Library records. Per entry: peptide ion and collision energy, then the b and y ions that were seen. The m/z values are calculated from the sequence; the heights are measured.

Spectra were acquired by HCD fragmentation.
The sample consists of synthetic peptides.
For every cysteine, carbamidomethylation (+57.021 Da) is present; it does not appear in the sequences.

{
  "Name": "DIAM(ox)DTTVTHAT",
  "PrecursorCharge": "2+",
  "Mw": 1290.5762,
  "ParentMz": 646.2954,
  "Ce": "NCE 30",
  "ions": [[229.118, 100, "b2"], [845.400, 96, "y8"], [300.155, 60, "b3"], [429.209, 56, "y4"], [629.325, 53, "y6"], [730.373, 43, "y7"], [328.162, 42, "y3"], [992.435, 36, "y9"], [532.240, 33, "y10^2"], [1063.472, 32, "y10"], [528.278, 23, "y5"], [447.191, 22, "b4"], [496.721, 20, "y9^2"], [562.218, 12, "b5"], [551.248, 11, "b10^2"], [586.766, 8, "b11^2"], [191.103, 6, "y2"], [120.066, 5, "y1"], [964.429, 3, "b9"]]
}

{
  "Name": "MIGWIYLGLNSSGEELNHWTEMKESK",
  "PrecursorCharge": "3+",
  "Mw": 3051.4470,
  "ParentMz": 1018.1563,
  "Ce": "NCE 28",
  "ions": [[1226.576, 100, "y21^2"], [1088.502, 98, "y19^2"], [488.233, 67, "b4"], [302.153, 65, "b3"], [245.132, 47, "b2"], [1145.044, 44, "y20^2"], [1003.450, 37, "y17^2"], [852.413, 35, "y7"], [1283.118, 30, "y22^2"], [601.317, 28, "b5"], [764.380, 26, "b6"], [1038.492, 26, "y8"], [234.145, 21, "y2"], [363.187, 21, "y3"], [491.282, 21, "y4"], [622.323, 21, "y5"], [946.428, 19, "y16^2"], [1404.668, 19, "y24^2"], [1175.551, 14, "y9"], [1289.594, 14, "y10"], [1059.992, 12, "y18^2"], [1402.678, 12, "y11"], [147.113, 9, "y1"], [751.365, 9, "y6"], [1531.721, 9, "y12"], [877.464, 7, "b7"]]
}

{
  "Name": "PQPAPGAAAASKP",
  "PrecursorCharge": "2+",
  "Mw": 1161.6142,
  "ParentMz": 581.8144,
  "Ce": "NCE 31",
  "ions": [[226.119, 100, "b2"], [937.510, 87, "y11"], [769.420, 26, "y9"], [394.208, 15, "b4"], [116.071, 14, "y1"], [385.214, 9, "y9^2"], [524.283, 9, "b12^2"], [919.463, 8, "b11"], [469.259, 6, "y11^2"], [840.457, 6, "y10"], [832.431, 5, "b10"], [244.166, 4, "y2"], [323.171, 3, "b3"]]
}

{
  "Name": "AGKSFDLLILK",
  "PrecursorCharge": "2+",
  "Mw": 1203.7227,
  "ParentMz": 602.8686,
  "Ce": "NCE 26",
  "ions": [[948.576, 100, "y8"], [538.839, 44, "y9^2"], [260.197, 38, "y2"], [567.350, 38, "y10^2"], [945.540, 35, "b9"], [861.544, 33, "y7"], [832.456, 25, "b8"], [257.161, 22, "b3"], [147.113, 20, "y1"], [599.449, 19, "y5"], [344.193, 18, "b4"], [373.281, 14, "y3"], [606.288, 14, "b6"], [1058.625, 14, "b10"], [714.476, 13, "y6"], [719.372, 9, "b7"], [486.365, 7, "y4"], [491.261, 6, "b5"], [473.274, 5, "b9^2"], [1076.671, 4, "y9"], [416.732, 2, "b8^2"], [529.816, 2, "b10^2"]]
}

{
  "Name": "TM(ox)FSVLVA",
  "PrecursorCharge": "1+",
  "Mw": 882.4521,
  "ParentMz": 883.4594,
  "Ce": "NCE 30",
  "ions": [[249.090, 100, "b2"], [396.159, 60, "b3"], [483.191, 34, "b4"], [582.259, 27, "b5"], [695.343, 22, "b6"], [189.123, 8, "y2"]]
}

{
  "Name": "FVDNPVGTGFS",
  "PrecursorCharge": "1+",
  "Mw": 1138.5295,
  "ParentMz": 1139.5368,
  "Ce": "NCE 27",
  "ions": [[664.330, 100, "y7"], [672.335, 33, "b6"], [573.267, 31, "b5"], [476.214, 30, "b4"], [830.404, 24, "b8"], [1034.494, 15, "b10"], [729.357, 14, "b7"], [887.426, 12, "b9"], [778.373, 11, "y8"], [247.144, 8, "b2"], [468.209, 7, "y5"], [362.171, 4, "b3"], [893.400, 2, "y9"]]
}

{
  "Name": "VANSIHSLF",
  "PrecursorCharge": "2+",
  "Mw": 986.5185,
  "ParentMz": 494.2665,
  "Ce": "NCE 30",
  "ions": [[171.113, 100, "b2"], [817.420, 83, "y7"], [888.457, 71, "y8"], [503.261, 64, "y4"], [166.086, 52, "y1"], [703.377, 20, "y6"], [616.345, 16, "y5"], [285.156, 12, "b3"], [709.363, 12, "b7"], [355.185, 10, "b7^2"], [822.447, 8, "b8"], [279.170, 6, "y2"], [622.331, 6, "b6"], [372.188, 5, "b4"], [444.732, 3, "y8^2"]]
}

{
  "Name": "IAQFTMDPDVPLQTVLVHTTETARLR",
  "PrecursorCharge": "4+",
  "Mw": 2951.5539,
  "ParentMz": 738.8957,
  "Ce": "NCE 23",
  "ions": [[612.355, 100, "y16^3"], [918.029, 98, "y16^2"], [716.071, 53, "y19^3"], [812.960, 36, "y14^2"], [748.931, 28, "y13^2"], [313.187, 26, "b3"], [1073.603, 21, "y19^2"], [807.371, 17, "b7"], [648.873, 15, "y11^2"], [698.407, 13, "y12^2"], [754.413, 13, "y20^3"], [869.502, 13, "y15^2"], [1019.450, 13, "b9"], [1118.519, 13, "b10"], [185.128, 11, "b2"], [460.255, 9, "b4"], [561.303, 9, "b5"], [592.331, 9, "y10^2"], [645.378, 9, "y17^3"], [692.344, 9, "b6"], [880.799, 9, "y23^3"], [1131.116, 6, "y20^2"], [542.797, 4, "y9^2"], [798.093, 4, "y21^3"], [831.776, 4, "y22^3"], [967.563, 4, "y17^2"], [1025.076, 4, "y18^2"], [175.119, 2, "y1"], [542.309, 2, "y14^3"], [923.485, 2, "y24^3"], [1196.636, 2, "y21^2"]]
}

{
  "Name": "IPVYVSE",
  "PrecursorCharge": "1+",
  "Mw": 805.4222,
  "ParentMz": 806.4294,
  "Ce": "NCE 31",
  "ions": [[473.276, 100, "b4"], [211.144, 69, "b2"], [310.213, 66, "b3"], [235.092, 42, "y2"], [572.344, 40, "b5"], [693.345, 30, "y6"], [497.224, 14, "y4"], [659.376, 9, "b6"], [334.161, 6, "y3"]]
}

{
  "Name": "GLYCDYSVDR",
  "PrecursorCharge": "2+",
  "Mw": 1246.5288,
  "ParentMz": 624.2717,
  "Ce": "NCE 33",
  "ions": [[914.367, 100, "y7"], [754.337, 83, "y6"], [639.310, 67, "y5"], [1077.431, 45, "y8"], [476.246, 33, "y4"], [175.119, 25, "y1"], [171.113, 12, "b2"], [290.146, 11, "y2"], [457.687, 10, "y7^2"], [389.214, 9, "y3"], [334.176, 6, "b3"], [539.219, 4, "y8^2"]]
}

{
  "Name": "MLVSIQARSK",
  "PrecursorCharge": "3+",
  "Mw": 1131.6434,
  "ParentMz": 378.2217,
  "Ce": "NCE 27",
  "ions": [[444.767, 100, "y8^2"], [589.342, 75, "y5"], [789.458, 73, "y7"], [395.233, 72, "y7^2"], [501.309, 36, "y9^2"], [461.283, 33, "y4"], [351.716, 29, "y6^2"], [245.132, 28, "b2"], [702.426, 27, "y6"], [295.174, 8, "y5^2"], [390.246, 6, "y3"], [147.113, 5, "y1"], [234.145, 3, "y2"], [344.200, 3, "b3"], [888.526, 3, "y8"], [431.232, 2, "b4"], [450.260, 2, "b8^2"]]
}